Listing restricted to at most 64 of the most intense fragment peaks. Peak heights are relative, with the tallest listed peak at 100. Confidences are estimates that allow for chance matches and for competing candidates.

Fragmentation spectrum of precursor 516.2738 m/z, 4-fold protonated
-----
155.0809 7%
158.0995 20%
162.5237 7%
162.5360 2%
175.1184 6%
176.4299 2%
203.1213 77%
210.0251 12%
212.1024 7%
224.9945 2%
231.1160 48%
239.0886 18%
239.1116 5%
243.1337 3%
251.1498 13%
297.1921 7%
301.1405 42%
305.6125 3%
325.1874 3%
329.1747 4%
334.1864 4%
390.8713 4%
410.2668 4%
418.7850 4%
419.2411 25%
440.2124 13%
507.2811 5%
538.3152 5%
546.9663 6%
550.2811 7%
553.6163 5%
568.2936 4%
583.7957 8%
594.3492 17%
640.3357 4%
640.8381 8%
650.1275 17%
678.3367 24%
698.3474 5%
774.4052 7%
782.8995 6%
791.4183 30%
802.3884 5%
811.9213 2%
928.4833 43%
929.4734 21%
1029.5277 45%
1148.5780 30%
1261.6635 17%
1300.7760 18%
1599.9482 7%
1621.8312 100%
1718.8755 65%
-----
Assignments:
175.12: y1
419.24: y3
550.28: y4
678.34: y5
791.42: y6
928.48: y7
1029.53: y8
583.80: y9++
640.34: y10++
782.90: y13++
1621.83: y14
1718.88: y15
231.12: b2
774.41: y6-NH3
1148.58: y9-H2O
1261.66: y10-H2O
203.12: a2
155.08: int. PG
212.10: int. PGG
239.11: int. HT
251.15: int. IH
325.19: int. IPGG
440.21: int. PGGID
Top hit: MVIPGGIDIHTHLQMPFR
Reliability: 99%
Mods: none
Theoretical neutral mass: 2061.0652 Da
Matched intensity: 69%
Cleavages seen: 13 of 17
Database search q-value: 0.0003

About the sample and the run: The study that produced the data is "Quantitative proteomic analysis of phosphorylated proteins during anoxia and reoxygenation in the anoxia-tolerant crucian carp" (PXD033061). The biological source of the sample is Carassius carassius. The study asks how protein phosphorylation in the brain and liver of the anoxia-tolerant crucian carp changes during anoxia and reoxygenation. Fish were kept 5 days in normoxia, 5 days in anoxia, or 5 days in anoxia followed by 1 day of reoxygenation, and phosphopeptides were quantified label-free. This deposit holds only brain runs. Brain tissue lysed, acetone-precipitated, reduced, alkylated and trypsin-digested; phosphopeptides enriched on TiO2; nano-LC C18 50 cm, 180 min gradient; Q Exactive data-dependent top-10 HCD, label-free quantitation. Sample conditions: material: brain; extract: phosphopeptides (TiO2 enrichment). Proteins were proteolysed with trypsin. Instrument = Q Exactive.